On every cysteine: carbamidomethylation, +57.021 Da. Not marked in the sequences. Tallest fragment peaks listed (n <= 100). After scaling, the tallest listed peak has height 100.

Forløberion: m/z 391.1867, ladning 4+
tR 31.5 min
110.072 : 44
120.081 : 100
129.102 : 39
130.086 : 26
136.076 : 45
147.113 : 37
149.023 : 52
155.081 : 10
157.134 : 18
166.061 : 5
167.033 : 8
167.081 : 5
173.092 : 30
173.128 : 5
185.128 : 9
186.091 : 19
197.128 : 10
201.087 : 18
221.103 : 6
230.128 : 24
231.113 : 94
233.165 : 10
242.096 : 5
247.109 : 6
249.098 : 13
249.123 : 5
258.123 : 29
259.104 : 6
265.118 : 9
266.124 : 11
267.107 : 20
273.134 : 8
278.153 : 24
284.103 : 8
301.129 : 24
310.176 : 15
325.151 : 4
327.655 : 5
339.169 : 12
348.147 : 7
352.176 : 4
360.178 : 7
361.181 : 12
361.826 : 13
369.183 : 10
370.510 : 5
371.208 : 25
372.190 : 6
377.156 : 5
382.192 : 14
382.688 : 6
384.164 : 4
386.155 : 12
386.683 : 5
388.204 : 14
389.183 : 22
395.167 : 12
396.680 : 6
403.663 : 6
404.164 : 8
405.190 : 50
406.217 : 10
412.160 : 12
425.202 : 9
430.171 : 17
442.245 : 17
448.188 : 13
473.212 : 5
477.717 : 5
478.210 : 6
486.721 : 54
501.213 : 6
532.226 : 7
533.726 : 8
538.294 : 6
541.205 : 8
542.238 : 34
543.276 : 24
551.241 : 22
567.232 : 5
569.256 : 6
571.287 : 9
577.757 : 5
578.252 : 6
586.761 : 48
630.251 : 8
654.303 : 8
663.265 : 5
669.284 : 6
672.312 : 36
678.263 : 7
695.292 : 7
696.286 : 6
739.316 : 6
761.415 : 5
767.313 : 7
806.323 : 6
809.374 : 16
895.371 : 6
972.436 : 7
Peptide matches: {"QFLAEYHEHQMK via the M+1 peak": "fairly confident, 90%"}
Modifications: none | Elemental formula: C70H101N19O20S | Calculated mass: 1559.7191 Da | Source protein: Serine protease HTRA4 (HTRA4, P83105) | Location: 360-371 | Species: Homo sapiens | Residues the ladder does not order: Q1-L3, H9-Q10
Ion assignments: {"110.072": "H immonium", "120.081": "F immonium", "129.102": "y1-H2O", "130.086": "y1-NH3", "136.076": "Y immonium", "147.113": "y1", "157.134": "int LA-CO", "173.092": "int AE-CO", "185.128": "int LA", "201.087": "int AE", "249.098": "int HE-H2O", "258.123": "b2-H2O", "266.124": "int HQ", "267.107": "int HE", "273.134": "int YH-CO", "278.153": "y2", "301.129": "int YH", "327.655": "y5-H2O²⁺", "371.208": "b3-H2O", "372.190": "b3-NH3", "377.156": "int EHQ-H2O", "386.683": "parent-NH3⁴⁺", "388.204": "y3-H2O", "389.183": "y3-NH3", "395.167": "int EHQ", "396.680": "y6-NH3²⁺", "405.190": "y6²⁺", "412.160": "int EYH-H2O", "430.171": "int EYH", "442.245": "b4-H2O", "477.717": "y7-H2O²⁺", "478.210": "y7-NH3²⁺", "486.721": "y7²⁺", "501.213": "int AEYH", "532.226": "int HEHQ", "542.238": "y8-H2O²⁺", "543.276": "y4", "551.241": "y8²⁺", "567.232": "int YHEH", "569.256": "b9-H2O²⁺", "571.287": "b5-H2O", "577.757": "y9-H2O²⁺", "578.252": "y9-NH3²⁺", "586.761": "y9²⁺", "654.303": "y5-H2O", "672.312": "y5", "809.374": "y6", "972.436": "y7"}

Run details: Species sampled: Homo sapiens. The protein sample was treated with trypsin for digestion. Frag. method: HCD.